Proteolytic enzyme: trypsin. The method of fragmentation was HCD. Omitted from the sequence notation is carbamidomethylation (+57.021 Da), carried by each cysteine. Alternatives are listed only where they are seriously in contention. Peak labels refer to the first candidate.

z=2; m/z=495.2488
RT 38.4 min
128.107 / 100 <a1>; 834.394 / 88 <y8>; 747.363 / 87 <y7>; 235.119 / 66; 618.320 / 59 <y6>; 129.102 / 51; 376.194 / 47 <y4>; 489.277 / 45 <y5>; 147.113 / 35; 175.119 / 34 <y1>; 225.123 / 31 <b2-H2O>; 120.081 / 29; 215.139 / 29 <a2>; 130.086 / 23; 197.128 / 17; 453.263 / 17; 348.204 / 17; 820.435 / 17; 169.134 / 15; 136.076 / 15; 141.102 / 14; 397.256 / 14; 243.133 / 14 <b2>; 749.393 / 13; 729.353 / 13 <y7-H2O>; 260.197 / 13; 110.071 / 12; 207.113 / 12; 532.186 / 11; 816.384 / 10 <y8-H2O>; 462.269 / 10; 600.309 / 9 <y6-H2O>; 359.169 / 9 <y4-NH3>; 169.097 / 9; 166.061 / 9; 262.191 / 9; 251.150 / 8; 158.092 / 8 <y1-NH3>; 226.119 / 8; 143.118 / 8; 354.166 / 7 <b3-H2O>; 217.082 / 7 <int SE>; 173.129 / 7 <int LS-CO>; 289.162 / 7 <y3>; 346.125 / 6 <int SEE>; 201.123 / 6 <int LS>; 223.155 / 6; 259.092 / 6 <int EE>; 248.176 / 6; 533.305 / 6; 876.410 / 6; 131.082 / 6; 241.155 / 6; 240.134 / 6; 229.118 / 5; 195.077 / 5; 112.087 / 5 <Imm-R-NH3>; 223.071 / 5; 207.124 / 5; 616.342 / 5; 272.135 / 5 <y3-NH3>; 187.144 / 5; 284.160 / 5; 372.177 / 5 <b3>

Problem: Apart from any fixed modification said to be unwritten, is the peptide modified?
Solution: Yes. Mods: acetylation on the N-terminus.

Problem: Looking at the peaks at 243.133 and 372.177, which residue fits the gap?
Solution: The match is glutamate (E): gap 129.044, residue mass 129.043.

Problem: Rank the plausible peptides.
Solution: [+42.0106]-LSEELSGGR, almost certain

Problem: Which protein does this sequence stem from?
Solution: Actin-related protein 3 (ACTR3, P61158), residues 349 to 357; it is shared, with other genes numbering 1.

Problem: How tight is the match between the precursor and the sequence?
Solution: Error in ppm: +0.5 (calculated m/z 495.2485).

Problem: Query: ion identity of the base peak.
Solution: Ion: a1. m/z: 128.107. Corresponds to the first residue (L), charge 1+, minus CO.

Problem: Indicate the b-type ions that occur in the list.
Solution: b2 and b3.